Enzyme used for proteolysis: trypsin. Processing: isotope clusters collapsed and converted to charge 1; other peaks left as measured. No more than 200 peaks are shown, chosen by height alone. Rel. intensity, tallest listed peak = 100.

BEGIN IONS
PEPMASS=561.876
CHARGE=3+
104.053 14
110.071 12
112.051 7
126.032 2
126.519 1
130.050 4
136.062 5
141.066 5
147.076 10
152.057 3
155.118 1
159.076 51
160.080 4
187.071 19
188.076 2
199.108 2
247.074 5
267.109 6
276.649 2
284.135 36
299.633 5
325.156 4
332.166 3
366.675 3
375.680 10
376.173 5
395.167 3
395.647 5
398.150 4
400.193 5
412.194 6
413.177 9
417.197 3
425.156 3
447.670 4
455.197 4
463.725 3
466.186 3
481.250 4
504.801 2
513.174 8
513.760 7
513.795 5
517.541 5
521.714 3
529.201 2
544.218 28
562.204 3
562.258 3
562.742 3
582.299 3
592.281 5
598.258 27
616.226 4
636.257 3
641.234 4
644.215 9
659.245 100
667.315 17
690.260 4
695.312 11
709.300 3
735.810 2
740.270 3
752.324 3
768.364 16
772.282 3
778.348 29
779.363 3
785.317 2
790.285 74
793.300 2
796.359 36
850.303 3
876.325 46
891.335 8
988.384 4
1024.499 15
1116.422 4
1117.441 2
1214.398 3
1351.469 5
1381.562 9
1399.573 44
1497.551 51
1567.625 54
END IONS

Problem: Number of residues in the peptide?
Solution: Number of residues: 14.

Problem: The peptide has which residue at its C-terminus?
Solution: Glutamine (Q)

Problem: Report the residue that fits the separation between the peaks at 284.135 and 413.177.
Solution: The separation is 129.042, consistent with glutamate (E) at residue mass 129.043.

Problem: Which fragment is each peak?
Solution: 147.08 -> y1 +Q | 284.14 -> y2 +H | 413.18 -> y3 +E | 544.22 -> y4 +M | 659.25 -> y5 +D | 790.29 -> y6 +M | 395.65 -> y6++ | 891.34 -> y7 +T | 988.38 -> y8 +P | 1497.55 -> y12 | 187.07 -> b2 +DA | 400.19 -> b4 +GR | 447.67 -> b8++ | 130.05 -> y1-NH3 | 267.11 -> y2-NH3 | 395.17 -> y3-H2O | 641.23 -> y5-H2O | 772.28 -> y6-H2O | 1399.57 -> y12-H3PO4 | 740.27 -> y12-H2O++ | 735.81 -> y13-H3PO4++ | 598.26 -> b6-H3PO4 | 299.63 -> b6-H3PO4++ | 695.31 -> b7-H3PO4 | 796.36 -> b8-H3PO4 | 876.33 -> b8-H2O | 521.71 -> b10-H3PO4++ | 159.08 -> a2 | 199.11 -> int. PT | 247.07 -> int. MD | 398.15 -> int. MEH | 513.17 -> int. DMEH | 104.05 -> imm(M) | 110.07 -> imm(H) | 160.08 -> a2 iso1 | 188.08 -> b2 iso1

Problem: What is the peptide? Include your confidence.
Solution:
1) DAGRES(ph)PTMDMEHQ | near certain, 99%

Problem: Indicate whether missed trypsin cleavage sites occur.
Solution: Missed after R4; count 1.